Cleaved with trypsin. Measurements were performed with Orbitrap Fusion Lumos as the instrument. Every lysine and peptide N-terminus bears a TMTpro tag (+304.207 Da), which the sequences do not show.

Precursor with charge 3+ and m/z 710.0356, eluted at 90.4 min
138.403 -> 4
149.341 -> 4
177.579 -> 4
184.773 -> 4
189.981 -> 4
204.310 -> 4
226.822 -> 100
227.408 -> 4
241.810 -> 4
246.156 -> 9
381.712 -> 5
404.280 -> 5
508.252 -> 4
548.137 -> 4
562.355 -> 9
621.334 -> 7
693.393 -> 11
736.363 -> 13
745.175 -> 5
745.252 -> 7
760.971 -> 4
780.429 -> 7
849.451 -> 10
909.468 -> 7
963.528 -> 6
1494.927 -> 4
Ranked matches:
- VASMSEQELLDIFDAR, probability 99%
Mods: only the fixed ones
Calculated monoisotopic mass: 2127.0843 Da
Matched intensity: 33%
Backbone bonds with an ion: 10 of 15
Precursor neutral mass: 2127.085 Da
Peaks accounted for: 246.156 (y2 +AR) | 508.252 (y4 +FD) | 621.334 (y5 +I) | 736.363 (y6 +D) | 849.451 (y7 +L) | 404.280 (b1 +V) | 562.355 (b3 +AS) | 693.393 (b4 +M) | 780.429 (b5 +S) | 909.468 (b6 +E)